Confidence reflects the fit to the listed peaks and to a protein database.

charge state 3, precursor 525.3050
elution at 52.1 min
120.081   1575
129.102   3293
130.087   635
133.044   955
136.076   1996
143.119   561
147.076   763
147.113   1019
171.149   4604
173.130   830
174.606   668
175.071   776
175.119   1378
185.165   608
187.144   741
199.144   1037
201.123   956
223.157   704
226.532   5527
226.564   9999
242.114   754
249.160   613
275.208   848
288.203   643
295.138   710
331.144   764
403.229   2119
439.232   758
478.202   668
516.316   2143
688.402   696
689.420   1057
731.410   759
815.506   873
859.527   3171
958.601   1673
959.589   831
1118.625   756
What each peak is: y1 +K at 147.113, y2 +K at 275.208, y6 at 689.420, y8 +GL at 859.527, y9 +V at 958.601, y10 +C[Carbamidomethyl] at 1118.625, b2 +VV at 199.144, y1-H2O at 129.102, y1-NH3 at 130.087, a2 at 171.149, int. GLC[Carbamidomethyl] at 331.144, Imm-C(cam) at 133.044
Peptide candidates:
1. VVSGLC[Carbamidomethyl]VGLAETIKK [99%]
Modifications: carbamidomethylation on C6 | Elemental formula: C69H124N18O21S | Calculated monoisotopic mass: 1572.8909 Da | Precursor error: +1.4 ppm | Share of listed intensity explained: 34% | Bond coverage: 7 of 14 | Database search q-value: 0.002 | From protein: Importin N-terminal domain-containing protein (FOMPIDRAFT_154393, S8FSV2) | Location: 772-786 | Measured neutral mass: 1572.893 Da | Residues whose order the peaks leave open: S3-L5, G8-L9, A10-I13

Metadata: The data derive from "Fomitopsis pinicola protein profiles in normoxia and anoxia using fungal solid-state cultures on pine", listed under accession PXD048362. Sample from Fomitopsis pinicola. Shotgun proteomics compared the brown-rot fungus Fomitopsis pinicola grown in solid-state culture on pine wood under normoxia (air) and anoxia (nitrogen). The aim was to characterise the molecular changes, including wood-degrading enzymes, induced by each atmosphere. Peptides were generated by digestion with trypsin. Instrument used: Orbitrap Exploris 480.